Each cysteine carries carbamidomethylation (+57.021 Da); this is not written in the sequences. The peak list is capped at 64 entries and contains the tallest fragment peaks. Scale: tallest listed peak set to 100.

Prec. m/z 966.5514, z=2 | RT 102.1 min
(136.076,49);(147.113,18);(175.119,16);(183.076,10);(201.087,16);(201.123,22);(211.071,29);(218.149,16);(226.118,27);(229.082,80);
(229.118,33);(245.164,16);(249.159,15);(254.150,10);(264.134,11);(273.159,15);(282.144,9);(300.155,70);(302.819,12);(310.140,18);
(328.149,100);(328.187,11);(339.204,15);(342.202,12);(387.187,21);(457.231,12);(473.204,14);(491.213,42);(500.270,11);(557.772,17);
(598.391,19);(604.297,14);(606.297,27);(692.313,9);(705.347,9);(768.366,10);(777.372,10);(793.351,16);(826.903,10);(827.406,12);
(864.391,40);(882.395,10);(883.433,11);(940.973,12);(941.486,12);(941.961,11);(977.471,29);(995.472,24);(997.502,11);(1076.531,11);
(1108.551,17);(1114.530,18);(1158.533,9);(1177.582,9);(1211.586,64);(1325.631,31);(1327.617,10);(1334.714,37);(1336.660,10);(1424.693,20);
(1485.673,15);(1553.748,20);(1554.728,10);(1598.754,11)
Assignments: none made
Likeliest peptide: none found
Observed mass: 1931.088 Da

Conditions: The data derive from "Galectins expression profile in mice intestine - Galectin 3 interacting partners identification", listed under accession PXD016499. Biological source: Mus musculus. Recorded for this sample: strain: C57BL/6; material: jejunum enterocytes. Enzymatic digestion was performed using trypsin. The peptide ions were fragmented by HCD.